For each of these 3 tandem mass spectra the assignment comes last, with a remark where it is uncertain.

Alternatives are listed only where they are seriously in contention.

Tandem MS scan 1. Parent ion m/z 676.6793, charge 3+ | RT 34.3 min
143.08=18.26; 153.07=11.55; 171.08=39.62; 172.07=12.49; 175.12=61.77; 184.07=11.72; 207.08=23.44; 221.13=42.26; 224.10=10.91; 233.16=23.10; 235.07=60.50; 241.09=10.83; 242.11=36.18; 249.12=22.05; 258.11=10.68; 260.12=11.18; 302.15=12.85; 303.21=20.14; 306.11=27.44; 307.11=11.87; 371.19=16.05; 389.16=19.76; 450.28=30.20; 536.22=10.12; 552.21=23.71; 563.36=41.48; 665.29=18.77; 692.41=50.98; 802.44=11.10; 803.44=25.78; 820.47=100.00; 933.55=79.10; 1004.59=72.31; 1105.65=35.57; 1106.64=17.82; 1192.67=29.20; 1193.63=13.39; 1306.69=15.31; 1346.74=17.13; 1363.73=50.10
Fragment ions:
- 171.08: b2-CH4SO
- 172.07: int(GN)
- 175.12: y1
- 207.08: a2
- 221.13: int(TF-CO)
- 235.07: b2
- 249.12: int(TF)
- 258.11: int(QE)
- 303.21: y2
- 371.19: int(IQE)
- 450.28: y3
- 552.21: b5
- 563.36: y4
- 665.29: b6
- 692.41: y5
- 803.44: y6-NH3
- 820.47: y6
- 933.55: y7
- 1004.59: y8
- 1192.67: y10
- 1363.73: y12
Leading candidate: M(ox)SS(-h2o)TFIGNSTAIQELFKR
ID confidence: low, 60%
Alternative assignments: M(ox)SST(-h2o)FIGNSTAIQELFKR - very low, 15%; M(ox)S(-h2o)STFIGNSTAIQELFKR - very low, 5%; anything else - very low, 20%
Too few site-determining ions to place the modification firmly.
Neutral mass: 2027.016 Da

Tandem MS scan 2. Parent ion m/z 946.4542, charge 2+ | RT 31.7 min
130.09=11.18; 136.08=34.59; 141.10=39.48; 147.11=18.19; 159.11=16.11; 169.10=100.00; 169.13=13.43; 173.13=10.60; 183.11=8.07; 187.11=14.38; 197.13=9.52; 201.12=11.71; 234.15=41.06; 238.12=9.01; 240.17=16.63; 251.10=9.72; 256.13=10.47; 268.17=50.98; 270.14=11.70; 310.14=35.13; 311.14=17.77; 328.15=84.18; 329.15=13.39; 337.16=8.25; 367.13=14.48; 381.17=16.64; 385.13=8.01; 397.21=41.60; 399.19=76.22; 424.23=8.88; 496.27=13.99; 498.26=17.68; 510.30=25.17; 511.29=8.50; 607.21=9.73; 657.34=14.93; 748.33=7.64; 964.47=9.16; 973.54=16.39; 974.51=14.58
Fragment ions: no ion series assigned
Leading candidate: unassigned
Neutral mass: 1890.894 Da

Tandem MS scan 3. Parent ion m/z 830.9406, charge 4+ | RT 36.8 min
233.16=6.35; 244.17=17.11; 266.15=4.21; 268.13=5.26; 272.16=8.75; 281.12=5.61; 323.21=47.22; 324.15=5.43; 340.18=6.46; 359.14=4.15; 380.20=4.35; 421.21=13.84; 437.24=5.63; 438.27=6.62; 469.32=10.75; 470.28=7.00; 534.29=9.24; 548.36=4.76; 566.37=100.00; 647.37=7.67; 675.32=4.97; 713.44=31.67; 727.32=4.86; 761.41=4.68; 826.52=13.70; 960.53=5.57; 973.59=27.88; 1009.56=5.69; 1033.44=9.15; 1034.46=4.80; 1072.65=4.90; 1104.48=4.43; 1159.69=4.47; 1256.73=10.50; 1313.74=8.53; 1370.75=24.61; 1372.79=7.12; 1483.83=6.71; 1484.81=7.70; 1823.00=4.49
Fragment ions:
- 244.17: y2
- 272.16: b3
- 323.21: int(PPK)
- 340.18: int(PEL)
- 359.14: int(PTC(cam))
- 421.21: int(PPPE)
- 437.24: int(PPEL)
- 469.32: y4
- 534.29: int(PPPEL)
- 566.37: y5
- 647.37: int(PPPELL)
- 713.44: y6
- 826.52: y7
- 973.59: y8
- 1072.65: y9
- 1159.69: y10
- 1256.73: y11
Leading candidate: TVAPSTC(pam)SKPTC(cam)PPPELLGGPSVFIFPPKPK
ID confidence: very low, 30%
Alternative assignments: anything else - medium, 70%
Neutral mass: 3319.733 Da

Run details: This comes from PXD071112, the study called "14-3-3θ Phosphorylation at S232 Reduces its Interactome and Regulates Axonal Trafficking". Sample species: Mus musculus. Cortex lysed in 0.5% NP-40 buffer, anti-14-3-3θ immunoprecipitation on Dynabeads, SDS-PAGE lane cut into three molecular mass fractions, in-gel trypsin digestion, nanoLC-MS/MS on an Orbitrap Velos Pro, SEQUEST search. Protease used: trypsin. Precursors were fragmented using HCD; instrument: LTQ Orbitrap Velos.